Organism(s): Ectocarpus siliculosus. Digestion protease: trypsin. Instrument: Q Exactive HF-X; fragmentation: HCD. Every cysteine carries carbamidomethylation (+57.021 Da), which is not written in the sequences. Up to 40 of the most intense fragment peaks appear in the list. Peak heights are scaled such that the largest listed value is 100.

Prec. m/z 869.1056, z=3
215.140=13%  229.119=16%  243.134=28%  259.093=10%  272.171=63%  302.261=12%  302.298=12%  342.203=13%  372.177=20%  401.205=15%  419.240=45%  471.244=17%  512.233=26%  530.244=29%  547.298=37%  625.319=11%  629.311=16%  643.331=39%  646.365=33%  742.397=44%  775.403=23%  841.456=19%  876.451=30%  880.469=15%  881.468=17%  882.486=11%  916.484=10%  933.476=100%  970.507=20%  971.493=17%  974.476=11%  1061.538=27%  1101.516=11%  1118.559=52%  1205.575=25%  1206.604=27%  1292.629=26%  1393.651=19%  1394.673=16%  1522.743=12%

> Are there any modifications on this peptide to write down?
Modifications to report: none.

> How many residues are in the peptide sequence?
Residues: 24.

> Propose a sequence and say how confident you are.
SAIEELVVELETSSGQGTEVQFPR 99%

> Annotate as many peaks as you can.
272.17 y2, 419.24 y3, 547.30 y4, 646.37 y5, 775.40 y6, 876.45 y7, 933.48 y8, 1061.54 y9, 1118.56 y10, 1205.58 y11, 1292.63 y12, 1393.65 y13, 401.21 b4, 530.24 b5, 643.33 b6, 742.40 b7, 841.46 b8, 970.51 b9, 1101.52 y10-NH3, 512.23 b5-H2O, 625.32 b6-H2O, 215.14 internal IE-CO, 229.12 internal VE, 243.13 internal IE, 259.09 internal EE, 342.20 internal ELV, 372.18 internal IEE, 471.24 internal EELV

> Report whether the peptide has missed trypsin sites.
No.

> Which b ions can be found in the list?
b4, b5, b6, b7, b8 and b9.

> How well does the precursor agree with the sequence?
The calculated m/z equals 869.1046; accordingly, the error equals +1.2 ppm.